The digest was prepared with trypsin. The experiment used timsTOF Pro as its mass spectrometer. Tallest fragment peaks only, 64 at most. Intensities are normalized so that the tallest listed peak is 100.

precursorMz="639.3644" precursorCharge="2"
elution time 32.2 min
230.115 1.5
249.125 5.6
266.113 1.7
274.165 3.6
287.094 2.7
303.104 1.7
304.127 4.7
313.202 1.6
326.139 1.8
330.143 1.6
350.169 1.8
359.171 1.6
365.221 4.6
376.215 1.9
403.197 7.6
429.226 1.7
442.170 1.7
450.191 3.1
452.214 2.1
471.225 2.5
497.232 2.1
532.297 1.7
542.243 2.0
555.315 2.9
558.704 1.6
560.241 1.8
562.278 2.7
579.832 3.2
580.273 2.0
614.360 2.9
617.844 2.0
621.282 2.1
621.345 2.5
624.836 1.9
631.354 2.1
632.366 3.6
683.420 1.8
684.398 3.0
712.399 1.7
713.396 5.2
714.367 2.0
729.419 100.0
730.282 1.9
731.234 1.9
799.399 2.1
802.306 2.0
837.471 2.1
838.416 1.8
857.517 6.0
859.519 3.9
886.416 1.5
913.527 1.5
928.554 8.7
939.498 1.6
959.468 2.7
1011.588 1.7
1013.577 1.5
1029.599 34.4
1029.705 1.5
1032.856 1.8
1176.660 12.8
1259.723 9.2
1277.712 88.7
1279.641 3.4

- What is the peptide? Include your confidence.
  TFTAKPETVKR - 0.99

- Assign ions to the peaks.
  y6 (729.419), prec (1277.712), y9 (1029.599), y10 (1176.660), y8 (928.554), b4-H2O (403.197), y7 (857.517), b2 (249.125), y6^2 (365.221), y5 (632.366), y10-H2O^2 (579.832), y5-H2O (614.360), b3 (350.169), y9-H2O (1011.588), y6-NH3 (712.399)

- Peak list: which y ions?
  y5, y6, y7, y8, y9 and y10.